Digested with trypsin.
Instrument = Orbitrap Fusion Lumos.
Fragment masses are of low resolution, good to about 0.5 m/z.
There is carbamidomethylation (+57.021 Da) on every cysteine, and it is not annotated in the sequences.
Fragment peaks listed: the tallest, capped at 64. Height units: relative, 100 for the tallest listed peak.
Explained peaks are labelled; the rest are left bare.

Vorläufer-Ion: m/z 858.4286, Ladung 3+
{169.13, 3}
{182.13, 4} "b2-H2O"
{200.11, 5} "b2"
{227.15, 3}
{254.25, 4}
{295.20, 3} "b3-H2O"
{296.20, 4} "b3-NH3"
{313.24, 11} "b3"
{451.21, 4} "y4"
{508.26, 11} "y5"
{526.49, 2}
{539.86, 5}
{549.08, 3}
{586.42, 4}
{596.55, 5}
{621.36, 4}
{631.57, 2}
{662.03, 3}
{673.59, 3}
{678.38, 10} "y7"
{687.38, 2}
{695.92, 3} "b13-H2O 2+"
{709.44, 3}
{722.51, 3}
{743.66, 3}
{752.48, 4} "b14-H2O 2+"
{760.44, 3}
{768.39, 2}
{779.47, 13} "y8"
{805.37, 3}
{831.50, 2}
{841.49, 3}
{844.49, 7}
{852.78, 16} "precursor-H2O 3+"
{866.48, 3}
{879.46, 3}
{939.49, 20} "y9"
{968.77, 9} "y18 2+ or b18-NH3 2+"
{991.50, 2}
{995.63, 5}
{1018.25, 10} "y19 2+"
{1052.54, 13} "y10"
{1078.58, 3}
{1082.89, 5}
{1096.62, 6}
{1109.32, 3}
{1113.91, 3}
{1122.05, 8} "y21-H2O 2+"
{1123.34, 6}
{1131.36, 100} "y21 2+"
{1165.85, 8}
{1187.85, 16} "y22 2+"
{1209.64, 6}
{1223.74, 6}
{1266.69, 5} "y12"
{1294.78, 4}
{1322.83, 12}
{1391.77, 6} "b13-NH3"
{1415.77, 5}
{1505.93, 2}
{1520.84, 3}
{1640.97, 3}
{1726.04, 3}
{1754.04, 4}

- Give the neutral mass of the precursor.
  The value is 2572.264 Da, the product of (m/z − 1.00728) and 3.

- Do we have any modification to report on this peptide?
  No modifications to list.

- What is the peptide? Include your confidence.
  QALPEVGRTPEETLLCTGIGCSGK - very high, 99%

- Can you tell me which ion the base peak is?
  The peak at m/z 1131.36 is y21 2+: the last 21 residues (PEVGRTPEETLLCTGIGCSGK), charge 2+.

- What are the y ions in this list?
  y4, y5, y7, y8, y9, y10, y12, y19, y21 and y22.

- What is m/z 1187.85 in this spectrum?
  The identity of the m/z 1187.85 peak is y22 2+: the last 22 residues (LPEVGRTPEETLLCTGIGCSGK), charge 2+.